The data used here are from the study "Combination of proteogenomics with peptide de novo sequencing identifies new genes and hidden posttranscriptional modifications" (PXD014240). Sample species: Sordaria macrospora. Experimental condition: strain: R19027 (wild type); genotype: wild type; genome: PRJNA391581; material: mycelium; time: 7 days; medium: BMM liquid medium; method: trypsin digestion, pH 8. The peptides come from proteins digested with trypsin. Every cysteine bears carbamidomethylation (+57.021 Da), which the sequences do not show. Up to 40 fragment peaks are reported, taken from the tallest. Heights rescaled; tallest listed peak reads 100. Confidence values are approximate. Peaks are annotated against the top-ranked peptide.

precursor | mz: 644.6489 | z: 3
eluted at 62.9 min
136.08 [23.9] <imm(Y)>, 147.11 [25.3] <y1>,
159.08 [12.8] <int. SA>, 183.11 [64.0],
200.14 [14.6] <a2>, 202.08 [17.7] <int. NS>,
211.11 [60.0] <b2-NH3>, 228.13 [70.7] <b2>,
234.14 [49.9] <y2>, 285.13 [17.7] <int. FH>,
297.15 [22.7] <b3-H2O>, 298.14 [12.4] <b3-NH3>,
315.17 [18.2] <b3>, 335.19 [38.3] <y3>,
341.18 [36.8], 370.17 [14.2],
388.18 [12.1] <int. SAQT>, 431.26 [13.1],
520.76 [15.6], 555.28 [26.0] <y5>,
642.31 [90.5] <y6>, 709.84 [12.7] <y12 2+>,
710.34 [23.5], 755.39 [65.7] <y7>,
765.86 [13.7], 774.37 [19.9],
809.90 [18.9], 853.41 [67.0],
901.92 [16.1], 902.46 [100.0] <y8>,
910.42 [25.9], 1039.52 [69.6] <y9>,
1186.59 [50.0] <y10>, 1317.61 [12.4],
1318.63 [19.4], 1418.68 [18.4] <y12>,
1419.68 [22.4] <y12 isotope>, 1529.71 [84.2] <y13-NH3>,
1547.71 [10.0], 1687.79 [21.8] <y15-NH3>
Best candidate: LNSAQTMFHFISGYTSK
Match probability: 99%
Precursor mass error: +0.1 ppm; Explained intensity: 72%; Cleavages seen: 12 of 16; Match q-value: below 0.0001; Stretches of unproven order: L1-N2, A4-Q5, T6-M7, G13-Y14